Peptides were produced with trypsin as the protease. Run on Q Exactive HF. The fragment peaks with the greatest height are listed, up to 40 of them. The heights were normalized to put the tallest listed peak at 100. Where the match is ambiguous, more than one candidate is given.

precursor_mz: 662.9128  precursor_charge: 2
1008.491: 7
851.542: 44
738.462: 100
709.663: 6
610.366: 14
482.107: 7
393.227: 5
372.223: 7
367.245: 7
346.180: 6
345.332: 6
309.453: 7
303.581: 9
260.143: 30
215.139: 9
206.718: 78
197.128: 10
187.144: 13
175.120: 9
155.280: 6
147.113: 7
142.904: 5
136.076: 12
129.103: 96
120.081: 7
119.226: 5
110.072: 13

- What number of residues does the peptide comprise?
  Residues: 11.

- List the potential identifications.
  LTMKLPLRPQK, probability 0.99

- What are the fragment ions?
  y1-H2O at 129.103, y1 at 147.113, a2 at 187.144, b2-H2O at 197.128, b2 at 215.139, b3 at 346.180, int. PLR at 367.245, y3 at 372.223, y6 at 738.462, y7 at 851.542

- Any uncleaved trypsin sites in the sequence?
  No cut occurred after K4, so the count is 1.

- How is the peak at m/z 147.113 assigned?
  The peak at m/z 147.113 is y1: the last residue (K), charge 1+.

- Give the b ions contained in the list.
  b2 and b3.